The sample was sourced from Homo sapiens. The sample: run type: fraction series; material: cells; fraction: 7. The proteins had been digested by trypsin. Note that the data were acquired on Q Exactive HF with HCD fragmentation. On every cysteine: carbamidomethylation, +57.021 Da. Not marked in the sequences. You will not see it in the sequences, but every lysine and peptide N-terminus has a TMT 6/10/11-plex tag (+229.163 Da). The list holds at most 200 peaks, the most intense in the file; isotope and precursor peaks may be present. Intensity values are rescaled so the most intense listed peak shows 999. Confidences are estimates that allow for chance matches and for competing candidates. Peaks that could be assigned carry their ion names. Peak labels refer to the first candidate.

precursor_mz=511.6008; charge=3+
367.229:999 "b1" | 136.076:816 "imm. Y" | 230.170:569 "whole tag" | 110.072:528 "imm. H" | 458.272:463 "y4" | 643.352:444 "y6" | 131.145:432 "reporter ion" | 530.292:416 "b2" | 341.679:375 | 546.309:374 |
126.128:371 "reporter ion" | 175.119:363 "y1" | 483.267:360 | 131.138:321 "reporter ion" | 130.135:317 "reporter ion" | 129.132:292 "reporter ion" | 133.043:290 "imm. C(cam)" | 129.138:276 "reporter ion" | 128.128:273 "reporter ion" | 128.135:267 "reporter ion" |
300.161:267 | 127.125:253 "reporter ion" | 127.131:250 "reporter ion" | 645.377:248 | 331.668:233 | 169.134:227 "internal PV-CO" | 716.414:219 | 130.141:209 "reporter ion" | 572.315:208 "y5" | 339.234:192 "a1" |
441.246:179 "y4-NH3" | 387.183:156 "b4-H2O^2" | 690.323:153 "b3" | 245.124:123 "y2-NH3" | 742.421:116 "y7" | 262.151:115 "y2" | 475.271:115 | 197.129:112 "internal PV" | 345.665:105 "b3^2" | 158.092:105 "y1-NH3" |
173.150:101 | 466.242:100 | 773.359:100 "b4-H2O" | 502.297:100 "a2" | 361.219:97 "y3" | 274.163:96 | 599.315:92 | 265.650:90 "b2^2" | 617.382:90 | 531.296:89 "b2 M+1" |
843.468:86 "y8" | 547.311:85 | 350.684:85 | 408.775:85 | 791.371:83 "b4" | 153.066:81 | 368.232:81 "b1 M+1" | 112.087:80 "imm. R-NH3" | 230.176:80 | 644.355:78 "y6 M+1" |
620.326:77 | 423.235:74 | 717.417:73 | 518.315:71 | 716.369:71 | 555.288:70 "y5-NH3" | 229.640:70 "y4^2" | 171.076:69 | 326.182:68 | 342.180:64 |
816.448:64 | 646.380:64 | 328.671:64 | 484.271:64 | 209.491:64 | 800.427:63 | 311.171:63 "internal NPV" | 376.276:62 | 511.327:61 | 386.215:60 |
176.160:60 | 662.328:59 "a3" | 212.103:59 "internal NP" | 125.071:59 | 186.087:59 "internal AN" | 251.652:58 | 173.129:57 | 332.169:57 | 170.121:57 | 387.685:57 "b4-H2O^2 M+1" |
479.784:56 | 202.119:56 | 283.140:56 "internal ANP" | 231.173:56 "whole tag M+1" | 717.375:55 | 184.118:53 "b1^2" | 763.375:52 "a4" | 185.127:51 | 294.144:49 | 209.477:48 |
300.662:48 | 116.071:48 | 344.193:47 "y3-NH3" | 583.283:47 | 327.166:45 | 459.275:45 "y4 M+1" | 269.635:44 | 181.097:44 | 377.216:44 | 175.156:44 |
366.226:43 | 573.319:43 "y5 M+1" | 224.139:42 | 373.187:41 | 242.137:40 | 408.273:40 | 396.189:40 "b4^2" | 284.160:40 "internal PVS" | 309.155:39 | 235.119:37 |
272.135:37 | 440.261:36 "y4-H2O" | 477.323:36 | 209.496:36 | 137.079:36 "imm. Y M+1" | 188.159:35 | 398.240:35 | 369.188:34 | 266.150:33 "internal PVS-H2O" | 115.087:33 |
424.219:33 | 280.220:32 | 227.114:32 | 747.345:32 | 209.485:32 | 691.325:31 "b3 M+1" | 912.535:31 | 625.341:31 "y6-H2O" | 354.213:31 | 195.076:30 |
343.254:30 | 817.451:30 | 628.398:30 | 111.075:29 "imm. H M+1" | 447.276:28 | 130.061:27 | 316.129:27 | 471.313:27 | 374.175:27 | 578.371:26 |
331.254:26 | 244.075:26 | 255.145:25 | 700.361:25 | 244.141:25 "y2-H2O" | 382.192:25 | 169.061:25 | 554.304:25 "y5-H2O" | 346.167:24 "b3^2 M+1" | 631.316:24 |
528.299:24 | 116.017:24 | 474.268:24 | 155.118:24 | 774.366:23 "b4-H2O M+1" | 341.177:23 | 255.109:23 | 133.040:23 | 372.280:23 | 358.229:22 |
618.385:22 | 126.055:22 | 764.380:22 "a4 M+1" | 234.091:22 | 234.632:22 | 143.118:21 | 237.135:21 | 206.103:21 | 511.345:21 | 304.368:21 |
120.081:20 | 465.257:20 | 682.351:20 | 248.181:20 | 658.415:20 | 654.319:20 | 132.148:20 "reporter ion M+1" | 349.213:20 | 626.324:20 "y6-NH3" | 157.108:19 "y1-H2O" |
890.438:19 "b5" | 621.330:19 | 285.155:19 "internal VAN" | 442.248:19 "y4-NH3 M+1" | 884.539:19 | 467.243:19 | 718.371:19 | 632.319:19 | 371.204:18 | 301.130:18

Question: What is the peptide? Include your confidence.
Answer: HYCTVANPVSR
Probability correct: 99%